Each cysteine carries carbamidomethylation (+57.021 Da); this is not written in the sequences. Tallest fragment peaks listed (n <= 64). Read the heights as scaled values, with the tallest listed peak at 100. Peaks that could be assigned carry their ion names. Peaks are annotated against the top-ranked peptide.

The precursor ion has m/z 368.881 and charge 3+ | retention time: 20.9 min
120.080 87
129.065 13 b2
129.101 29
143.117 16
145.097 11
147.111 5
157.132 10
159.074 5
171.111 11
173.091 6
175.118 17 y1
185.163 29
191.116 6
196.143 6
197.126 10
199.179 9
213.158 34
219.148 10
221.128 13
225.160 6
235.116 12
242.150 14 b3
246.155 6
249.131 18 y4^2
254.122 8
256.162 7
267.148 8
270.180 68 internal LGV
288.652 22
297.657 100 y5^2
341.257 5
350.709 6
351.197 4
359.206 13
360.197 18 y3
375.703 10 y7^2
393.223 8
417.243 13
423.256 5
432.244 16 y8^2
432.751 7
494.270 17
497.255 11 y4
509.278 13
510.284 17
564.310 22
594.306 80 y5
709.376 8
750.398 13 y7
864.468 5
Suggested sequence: AGILGVPHGQR
Estimated confidence: 0.99
Chemical formula: C48H81N17O13 | Calculated monoisotopic mass: 1103.6200 Da | Backbone bonds with an ion: 7 of 10 | Neutral mass: 1103.621 Da | Stretches of unproven order: A1-G2, G5-V6, G9-Q10

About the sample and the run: For digestion, trypsin was used. How were the spectra acquired? On Orbitrap Exploris 480, using HCD.